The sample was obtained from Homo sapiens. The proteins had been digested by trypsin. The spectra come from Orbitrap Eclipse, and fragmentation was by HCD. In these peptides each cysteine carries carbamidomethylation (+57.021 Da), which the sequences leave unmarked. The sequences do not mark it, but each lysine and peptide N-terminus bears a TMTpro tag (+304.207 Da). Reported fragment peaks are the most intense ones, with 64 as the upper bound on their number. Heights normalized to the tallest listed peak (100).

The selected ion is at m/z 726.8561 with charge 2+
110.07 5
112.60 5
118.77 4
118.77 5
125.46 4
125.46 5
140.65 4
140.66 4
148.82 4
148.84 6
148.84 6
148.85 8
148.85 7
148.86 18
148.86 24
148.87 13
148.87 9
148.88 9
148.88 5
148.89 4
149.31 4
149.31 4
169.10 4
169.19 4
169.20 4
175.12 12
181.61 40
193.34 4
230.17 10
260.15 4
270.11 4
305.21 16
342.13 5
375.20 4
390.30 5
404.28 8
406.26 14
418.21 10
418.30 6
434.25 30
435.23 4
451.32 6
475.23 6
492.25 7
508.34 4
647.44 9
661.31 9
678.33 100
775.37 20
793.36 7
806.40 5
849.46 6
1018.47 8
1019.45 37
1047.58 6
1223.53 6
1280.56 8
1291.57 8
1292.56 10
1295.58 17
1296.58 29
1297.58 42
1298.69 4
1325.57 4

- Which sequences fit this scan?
  #1 EPEDWGPYR: 99%

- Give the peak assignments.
  175.12 → y1
305.21 → cleaved tag
342.13 → int. PED
406.26 → a1
418.21 → y3-17
434.25 → b1
435.23 → y3
475.23 → y4-17
492.25 → y4
661.31 → y5-17
678.33 → y5
775.37 → b4
793.36 → y6
1018.47 → b6
1019.45 → y8

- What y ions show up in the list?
  y1, y3, y4, y5, y6 and y8.